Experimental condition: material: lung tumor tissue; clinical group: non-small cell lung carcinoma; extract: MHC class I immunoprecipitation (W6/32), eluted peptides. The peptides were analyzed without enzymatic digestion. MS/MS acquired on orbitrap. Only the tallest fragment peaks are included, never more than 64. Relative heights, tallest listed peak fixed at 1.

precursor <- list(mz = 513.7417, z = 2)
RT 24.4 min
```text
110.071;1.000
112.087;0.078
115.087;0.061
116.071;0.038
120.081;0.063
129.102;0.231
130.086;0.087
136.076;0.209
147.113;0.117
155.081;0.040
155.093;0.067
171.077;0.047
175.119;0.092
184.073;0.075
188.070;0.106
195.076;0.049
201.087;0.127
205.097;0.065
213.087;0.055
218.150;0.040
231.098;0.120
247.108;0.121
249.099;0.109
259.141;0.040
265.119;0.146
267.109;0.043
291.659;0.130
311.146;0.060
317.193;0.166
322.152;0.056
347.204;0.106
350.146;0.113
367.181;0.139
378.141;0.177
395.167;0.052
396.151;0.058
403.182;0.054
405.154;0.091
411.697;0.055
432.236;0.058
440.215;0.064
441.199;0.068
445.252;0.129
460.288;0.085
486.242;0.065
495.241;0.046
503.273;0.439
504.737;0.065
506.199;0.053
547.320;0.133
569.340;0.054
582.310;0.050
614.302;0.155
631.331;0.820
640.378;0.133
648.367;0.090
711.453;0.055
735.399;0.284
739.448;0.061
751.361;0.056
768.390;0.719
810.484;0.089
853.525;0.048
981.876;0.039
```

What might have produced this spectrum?
#1 EEHQARAW | secure

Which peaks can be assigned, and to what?
205.097 (y1) | 432.236 (y3) | 503.273 (y4) | 631.331 (y5) | 768.390 (y6) | 396.151 (b3) | 411.697 (b7^2) | 486.242 (y4-17) | 614.302 (y5-17) | 440.215 (y7-18^2) | 378.141 (b3-18) | 506.199 (b4-18) | 403.182 (b7-17^2) | 231.098 (a2) | 504.737 (parent-18^2) | 249.099 (int(EH-18)) | 267.109 (int(EH)) | 395.167 (int(EHQ)) | 110.071 (H immonium) | 112.087 (R-17 immonium)
Probable second peptide in the scan: EYSTSIATR, 2+, precursor 514.26. Ions: 175.119 (y1) | 347.204 (y3) | 460.288 (y4) | 547.320 (y5) | 648.367 (y6) | 735.399 (y7)